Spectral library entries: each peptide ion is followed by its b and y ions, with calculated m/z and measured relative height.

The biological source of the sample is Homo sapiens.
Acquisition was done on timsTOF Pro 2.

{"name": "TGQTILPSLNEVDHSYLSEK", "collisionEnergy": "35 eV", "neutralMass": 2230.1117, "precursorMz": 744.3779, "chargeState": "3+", "data": [[287.14,191,"b3"],[363.19,624,"y3"],[388.18,999,"b4"],[501.27,991,"b5"],[539.26,450,"y9++"],[614.35,516,"b6"],[639.33,200,"y5"],[717.35,682,"y12++"],[726.37,441,"y6"],[760.86,991,"y13++"],[809.39,841,"y14++"],[863.43,691,"y7"],[865.93,874,"y15++"],[878.43,682,"b16++"],[922.48,799,"y16++"],[973.00,891,"y17++"],[1037.03,541,"y18++"],[1206.56,366,"y10"],[1320.61,275,"y11"]]}

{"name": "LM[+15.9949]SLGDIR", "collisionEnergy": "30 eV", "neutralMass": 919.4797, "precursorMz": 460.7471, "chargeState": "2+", "data": [[288.20,626,"y2"],[348.16,618,"b3"],[403.23,432,"y3"],[460.25,931,"y4"],[573.34,466,"y5"],[660.37,999,"y6"],[807.40,584,"y7"]]}

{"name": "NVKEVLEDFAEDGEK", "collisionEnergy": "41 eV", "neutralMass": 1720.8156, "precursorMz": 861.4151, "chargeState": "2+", "data": [[333.18,611,"y3"],[342.21,464,"b3"],[448.20,511,"y4"],[471.26,758,"b4"],[570.32,511,"b5"],[577.25,552,"y5"],[648.28,470,"y6"],[683.41,359,"b6"],[795.35,999,"y7"],[812.45,452,"b7"],[910.38,382,"y8"],[927.48,435,"b8"],[1039.42,364,"y9"],[1145.58,194,"b10"],[1152.51,253,"y10"],[1251.57,335,"y11"],[1274.63,382,"b11"],[1380.62,264,"y12"],[1389.65,123,"b12"],[1508.71,317,"y13"]]}